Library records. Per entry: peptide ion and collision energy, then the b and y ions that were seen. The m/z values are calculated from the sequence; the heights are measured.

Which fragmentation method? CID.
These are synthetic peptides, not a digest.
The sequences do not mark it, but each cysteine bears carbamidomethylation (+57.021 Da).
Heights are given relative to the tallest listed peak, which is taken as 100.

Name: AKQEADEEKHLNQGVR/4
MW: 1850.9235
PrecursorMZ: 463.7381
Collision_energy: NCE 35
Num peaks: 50
166.108 1 y3++
175.119 11 y1
200.139 33 b2
229.124 2 b4++
230.137 6 y4++
264.642 8 b5++
274.187 6 y2
275.156 1 y7+++
287.159 5 y5++
317.854 11 y8+++
322.156 8 b6++
328.198 10 b3
331.209 53 y3
343.701 23 y6++
343.833 23 b9+++
360.868 17 y9+++
386.677 6 b7++
389.519 2 b10+++
412.230 33 y7++
427.214 7 b11+++
442.225 64 y11+++
451.199 9 b8++
457.241 14 b4
459.267 24 y4
476.278 29 y8++
507.915 13 b13+++
515.246 2 b9++
526.922 1 b14+++
528.278 7 b5
540.799 55 y9++
551.604 100 y14+++
573.310 34 y5
583.775 22 b10++
594.303 21 y15+++
605.320 32 y10++
640.318 19 b11++
643.305 40 b6
662.834 38 y11++
686.394 10 y6
697.339 9 b12++
698.352 27 y12++
761.368 1 b13++
762.874 5 y13++
772.347 8 b7
823.453 7 y7
826.903 2 y14++
901.390 3 b8
951.548 1 y8
1029.485 2 b9
1080.591 1 y9

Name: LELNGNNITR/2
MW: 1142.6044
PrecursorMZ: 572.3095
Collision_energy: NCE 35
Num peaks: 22
175.119 6 y1
243.134 56 b2
276.167 25 y2
309.172 1 y5++
337.683 1 y6++
356.218 14 b3
389.251 9 y3
394.704 2 y7++
451.246 80 y8++
470.261 13 b4
503.294 13 y4
515.767 12 y9++
527.282 5 b5
617.337 13 y5
641.325 3 b6
674.358 58 y6
755.368 2 b7
788.401 74 y7
868.452 8 b8
901.485 100 y8
969.500 5 b9
1030.528 3 y9

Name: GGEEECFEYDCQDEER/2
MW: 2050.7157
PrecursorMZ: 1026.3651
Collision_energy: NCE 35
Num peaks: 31
304.162 3 y2
373.135 3 b4
433.204 10 y3
502.178 5 b5
548.231 26 y4
557.709 1 y8++
622.230 2 y9++
662.209 12 b6
676.290 13 y5
775.780 6 y11++
809.277 19 b7
836.320 54 y6
840.301 11 y12++
904.822 9 y13++
938.320 35 b8
951.347 100 y7
969.344 4 y14++
1101.383 33 b9
1114.411 99 y8
1216.410 27 b10
1243.453 67 y9
1376.441 8 b11
1390.522 41 y10
1504.499 8 b12
1550.552 24 y11
1619.526 5 b13
1679.595 10 y12
1748.569 2 b14
1808.637 1 y13
1877.611 7 b15
1937.680 1 y14

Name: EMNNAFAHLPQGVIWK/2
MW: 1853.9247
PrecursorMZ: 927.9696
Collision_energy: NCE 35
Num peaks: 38
261.090 1 b2
333.192 13 y2
375.133 2 b3
446.276 12 y3
458.193 2 b8++
489.176 2 b4
539.314 4 y9++
545.345 5 y4
560.213 2 b5
563.261 2 b10++
602.366 9 y5
627.290 3 b11++
648.367 4 y11++
705.335 8 b13++
707.282 11 b6
730.425 2 y6
740.907 7 y13++
761.877 14 b14++
778.319 18 b7
797.928 29 y14++
827.477 100 y7
854.917 7 b15++
863.448 22 y15++
915.378 37 b8
940.561 31 y8
1028.462 65 b9
1077.620 39 y9
1125.515 4 b10
1148.657 29 y10
1253.573 5 b11
1295.726 27 y11
1310.595 3 b12
1366.763 6 y12
1409.663 17 b13
1480.806 1 y13
1522.747 27 b14
1594.849 2 y14
1708.826 5 b15

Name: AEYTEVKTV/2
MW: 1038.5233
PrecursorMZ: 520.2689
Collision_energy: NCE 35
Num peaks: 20
201.087 41 b2
219.134 37 y2
288.174 1 y5++
338.697 1 y6++
347.229 44 y3
364.150 19 b3
411.206 17 b7++
420.229 49 y7++
446.297 44 y4
461.729 16 b8++
465.198 17 b4
484.750 4 y8++
575.340 29 y5
594.241 24 b5
676.388 63 y6
693.309 60 b6
821.404 49 b7
839.451 100 y7
922.452 35 b8
968.494 1 y8

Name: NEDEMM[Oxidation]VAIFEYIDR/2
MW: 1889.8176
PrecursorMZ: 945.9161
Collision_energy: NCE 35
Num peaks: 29
290.146 4 y2
359.120 2 b3
403.230 6 y3
478.248 1 y7++
488.162 4 b4
563.301 1 y9++
566.293 26 y4
619.203 4 b5
695.336 27 y5
702.339 2 y11++
766.238 9 b6
824.373 4 y13++
842.404 100 y6
865.307 23 b7
888.895 2 y14++
936.344 14 b8
955.488 39 y7
1026.526 73 y8
1049.428 34 b9
1125.594 23 y9
1196.496 13 b10
1272.629 19 y10
1325.539 11 b11
1403.670 13 y11
1488.602 6 b12
1532.712 5 y12
1601.686 5 b13
1647.739 5 y13
1716.713 1 b14